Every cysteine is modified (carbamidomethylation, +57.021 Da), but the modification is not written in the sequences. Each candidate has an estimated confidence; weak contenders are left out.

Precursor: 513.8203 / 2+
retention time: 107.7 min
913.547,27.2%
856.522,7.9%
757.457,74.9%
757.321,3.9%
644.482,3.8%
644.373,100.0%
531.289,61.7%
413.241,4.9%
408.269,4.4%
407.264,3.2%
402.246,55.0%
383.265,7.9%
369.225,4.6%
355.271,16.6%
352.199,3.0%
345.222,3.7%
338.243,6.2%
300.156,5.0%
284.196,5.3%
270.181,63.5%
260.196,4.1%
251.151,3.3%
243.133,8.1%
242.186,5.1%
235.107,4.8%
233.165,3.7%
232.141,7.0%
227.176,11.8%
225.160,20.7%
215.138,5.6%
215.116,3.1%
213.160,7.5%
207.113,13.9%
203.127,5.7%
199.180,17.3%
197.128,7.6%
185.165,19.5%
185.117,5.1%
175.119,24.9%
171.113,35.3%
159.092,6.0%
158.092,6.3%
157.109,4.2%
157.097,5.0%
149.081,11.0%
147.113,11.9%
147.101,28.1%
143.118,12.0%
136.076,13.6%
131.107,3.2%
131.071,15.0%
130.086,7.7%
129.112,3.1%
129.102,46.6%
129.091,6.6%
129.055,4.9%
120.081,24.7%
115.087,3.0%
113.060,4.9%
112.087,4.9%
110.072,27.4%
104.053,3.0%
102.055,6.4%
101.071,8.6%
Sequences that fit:
1. LGVILEGLGR (very high, 99%)
Chemical formula: C46H83N13O13; Calculated mass: 1025.6233 Da; Precursor error: +2.6 ppm; Backbone bonds with an ion: 9 of 9; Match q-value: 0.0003; From protein: Uncharacterized protein (CHLRE_12g495250v5, A0A2K3D212); Location: 680-689; Precursor neutral mass: 1025.626 Da; Peptide ends: one end was not made by the enzyme; Order taken from the database: none
Fragment annotation: E immonium 102.055 | R-NH3 immonium 112.087 | int. GV-CO 129.102 | a2 143.118 | int. GV 157.097 | y1-H2O 157.109 | y1-NH3 158.092 | b2 171.113 | y1 175.119 | int. VI-CO 185.165 | int. IL-CO 199.180 | int. VI 213.160 | y2-NH3 215.116 | int. LE-CO 215.138 | int. IL 227.176 | y2 232.141 | a3 242.186 | int. LE 243.133 | b3 270.181 | int. LEG 300.156 | y3 345.222 | a4 355.271 | b4 383.265 | y4 402.246 | int. ILEG 413.241 | y5 531.289 | y6 644.373 | y7 757.457 | y8 856.522 | y9 913.547

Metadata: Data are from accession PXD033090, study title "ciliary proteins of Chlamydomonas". Taxonomy: Chlamydomonas reinhardtii. The sample: strain: 21gr (CC-1690, mt+); genotype: wild type; material: cilia. Enzyme used for proteolysis: trypsin. Run on Q Exactive HF, fragmented with HCD.